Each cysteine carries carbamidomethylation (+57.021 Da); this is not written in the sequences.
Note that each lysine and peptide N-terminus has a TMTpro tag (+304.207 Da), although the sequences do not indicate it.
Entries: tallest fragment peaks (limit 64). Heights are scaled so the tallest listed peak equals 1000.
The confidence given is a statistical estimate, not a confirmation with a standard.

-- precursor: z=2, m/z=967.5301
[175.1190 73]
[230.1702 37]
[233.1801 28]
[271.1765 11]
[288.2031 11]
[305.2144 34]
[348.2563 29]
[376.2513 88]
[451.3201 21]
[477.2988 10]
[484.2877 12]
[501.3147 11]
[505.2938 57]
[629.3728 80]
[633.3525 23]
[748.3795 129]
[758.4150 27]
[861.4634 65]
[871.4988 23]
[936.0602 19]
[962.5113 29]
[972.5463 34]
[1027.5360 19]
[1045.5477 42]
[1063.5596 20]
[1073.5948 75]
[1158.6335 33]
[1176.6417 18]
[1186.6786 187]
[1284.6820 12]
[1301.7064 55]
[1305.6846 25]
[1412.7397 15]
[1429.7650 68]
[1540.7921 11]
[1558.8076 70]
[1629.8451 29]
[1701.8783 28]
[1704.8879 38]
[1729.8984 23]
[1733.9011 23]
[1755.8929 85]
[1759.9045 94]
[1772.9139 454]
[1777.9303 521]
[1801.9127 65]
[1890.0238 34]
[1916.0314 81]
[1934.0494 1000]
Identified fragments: 175.1190 -> y1 +R | 288.2031 -> y2 +L | 501.3147 -> y4 +NV | 629.3728 -> y5 +Q | 758.4150 -> y6 +E | 871.4988 -> y7 +L | 972.5463 -> y8 +T | 1073.5948 -> y9 +T | 1186.6786 -> y10 +I | 1301.7064 -> y11 +D | 1429.7650 -> y12 +Q | 1558.8076 -> y13 +E | 376.2513 -> b1 +A | 505.2938 -> b2 +E | 633.3525 -> b3 +Q | 748.3795 -> b4 +D | 861.4634 -> b5 +I | 962.5113 -> b6 +T | 1063.5596 -> b7 +T | 1176.6417 -> b8 +L | 1305.6846 -> b9 +E | 271.1765 -> y2-NH3 | 484.2877 -> y4-NH3 | 1284.6820 -> y11-NH3 | 1412.7397 -> y12-NH3 | 1540.7921 -> y13-H2O | 1045.5477 -> b7-H2O | 1158.6335 -> b8-H2O | 348.2563 -> a1 | 477.2988 -> a2 | 1934.0494 -> parent | 305.2144 -> cleaved tag
Assignment: AEQDITTLEQNVLR (prob. 99%)
Molecular formula: C76[13C]7H141N21[15N]2O29
Calculated monoisotopic mass: 1933.0441 Da
Error: +0.8 ppm
Backbone bonds with an ion: 12 of 13
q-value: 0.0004
Taxon: Python bivittatus
Order taken from the database: N11-V12

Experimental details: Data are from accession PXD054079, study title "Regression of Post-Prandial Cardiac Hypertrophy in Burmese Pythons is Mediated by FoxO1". The sample was taken from Python bivittatus. Experimental condition: material: heart ventricle tissue; mixed: pooled feeding timepoints (TMT multiplex). The digesting enzyme was trypsin. The mass spectrometer used for acquisition was Q Exactive HF-X. Processing: isotope clusters collapsed and converted to charge 1; other peaks left as measured.